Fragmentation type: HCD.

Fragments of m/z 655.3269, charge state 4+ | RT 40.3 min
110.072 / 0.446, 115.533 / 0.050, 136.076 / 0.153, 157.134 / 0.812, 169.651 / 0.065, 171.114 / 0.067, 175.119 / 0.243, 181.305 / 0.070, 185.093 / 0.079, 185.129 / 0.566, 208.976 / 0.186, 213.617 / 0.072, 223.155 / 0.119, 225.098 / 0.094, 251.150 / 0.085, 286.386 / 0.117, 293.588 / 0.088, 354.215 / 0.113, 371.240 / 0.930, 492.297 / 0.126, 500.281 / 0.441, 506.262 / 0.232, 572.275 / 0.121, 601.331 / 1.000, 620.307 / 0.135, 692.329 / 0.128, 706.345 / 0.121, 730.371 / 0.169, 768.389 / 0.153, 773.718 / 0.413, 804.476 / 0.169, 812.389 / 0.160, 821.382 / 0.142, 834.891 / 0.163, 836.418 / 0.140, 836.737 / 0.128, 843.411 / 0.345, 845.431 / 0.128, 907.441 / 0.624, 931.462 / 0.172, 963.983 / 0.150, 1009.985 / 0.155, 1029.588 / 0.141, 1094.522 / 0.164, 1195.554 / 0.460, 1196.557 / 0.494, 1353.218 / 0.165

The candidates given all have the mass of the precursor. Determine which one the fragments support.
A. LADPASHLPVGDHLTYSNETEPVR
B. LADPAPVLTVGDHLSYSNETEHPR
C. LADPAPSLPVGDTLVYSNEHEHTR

A - LADPASHLPVGDHLTYSNETEPVR. How many b and y ions match? 12 for A, 4 for B and 3 for C.

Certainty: 99%
Explained peaks:
m/z 110.072: Imm-H
m/z 136.076: Imm-Y
m/z 157.134: a2
m/z 175.119: y1
m/z 185.129: b2
m/z 223.155: internal HL-CO
m/z 225.098: internal SH
m/z 251.150: internal HL
m/z 354.215: y3-NH3
m/z 371.240: y3
m/z 500.281: y4
m/z 601.331: y5
m/z 692.329: b7
m/z 730.371: y6
m/z 773.718: y21 3+
m/z 907.441: y16 2+
m/z 963.983: y17 2+
m/z 1094.522: y9
m/z 1195.554: y10
m/z 1196.557: y10 iso1